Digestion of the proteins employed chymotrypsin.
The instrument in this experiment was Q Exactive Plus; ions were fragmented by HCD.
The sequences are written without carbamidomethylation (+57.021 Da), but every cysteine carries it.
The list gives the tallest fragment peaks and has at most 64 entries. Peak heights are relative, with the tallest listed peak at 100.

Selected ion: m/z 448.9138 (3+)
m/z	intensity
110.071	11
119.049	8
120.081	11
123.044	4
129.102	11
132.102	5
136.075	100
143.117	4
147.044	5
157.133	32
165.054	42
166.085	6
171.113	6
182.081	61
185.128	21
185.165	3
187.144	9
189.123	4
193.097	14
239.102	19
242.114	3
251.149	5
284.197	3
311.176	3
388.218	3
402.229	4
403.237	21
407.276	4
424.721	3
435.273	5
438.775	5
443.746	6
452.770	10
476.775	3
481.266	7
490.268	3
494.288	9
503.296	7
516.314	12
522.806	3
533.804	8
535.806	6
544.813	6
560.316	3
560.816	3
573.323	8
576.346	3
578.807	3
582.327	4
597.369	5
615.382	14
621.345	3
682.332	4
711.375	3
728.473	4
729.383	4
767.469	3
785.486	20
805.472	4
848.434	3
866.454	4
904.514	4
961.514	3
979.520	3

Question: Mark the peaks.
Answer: 182.081 y1+, 239.102 y2+, 185.128 b2+, 435.273 b4+, 805.472 b7+, 403.237 b7++, 452.770 b8++, 503.296 b9++, 582.327 b11++, 494.288 b9-H2O++, 544.813 b10-H2O++, 573.323 b11-H2O++, 157.133 a2+, 407.276 a4+, 251.149 int LH, 110.071 imm. H, 136.075 imm. Y

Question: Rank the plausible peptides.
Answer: AILHVRDVTTGY
Certainty: 99%
Likely co-fragmented peptide: IGIVKQAGL/2 at m/z 449.79, with 132.102 y1+, 171.113 b2+, 189.123 y2+, 284.197 b3+, 388.218 y4+, 516.314 y5+, 615.382 y6+, 785.486 y8+